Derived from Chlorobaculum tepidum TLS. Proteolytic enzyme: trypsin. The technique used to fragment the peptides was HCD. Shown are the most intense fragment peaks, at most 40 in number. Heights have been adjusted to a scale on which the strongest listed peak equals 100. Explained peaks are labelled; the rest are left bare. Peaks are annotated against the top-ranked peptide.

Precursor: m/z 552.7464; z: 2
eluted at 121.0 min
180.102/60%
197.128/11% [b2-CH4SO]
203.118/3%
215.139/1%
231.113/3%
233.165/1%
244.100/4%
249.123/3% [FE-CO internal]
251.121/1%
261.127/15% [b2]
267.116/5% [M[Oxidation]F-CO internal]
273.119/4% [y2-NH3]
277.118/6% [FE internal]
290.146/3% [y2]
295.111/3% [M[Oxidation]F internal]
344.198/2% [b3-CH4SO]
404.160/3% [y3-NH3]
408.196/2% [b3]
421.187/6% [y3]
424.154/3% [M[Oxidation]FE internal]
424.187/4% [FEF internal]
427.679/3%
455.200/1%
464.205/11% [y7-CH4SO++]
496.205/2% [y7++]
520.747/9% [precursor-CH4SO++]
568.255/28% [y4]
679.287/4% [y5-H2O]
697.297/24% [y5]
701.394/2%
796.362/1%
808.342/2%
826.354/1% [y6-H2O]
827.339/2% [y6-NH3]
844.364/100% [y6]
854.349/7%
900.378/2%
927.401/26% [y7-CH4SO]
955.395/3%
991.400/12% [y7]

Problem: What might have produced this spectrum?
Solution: IM[Oxidation]FEFMDR [99%]

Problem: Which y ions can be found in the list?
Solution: y2, y3, y4, y5, y6 and y7.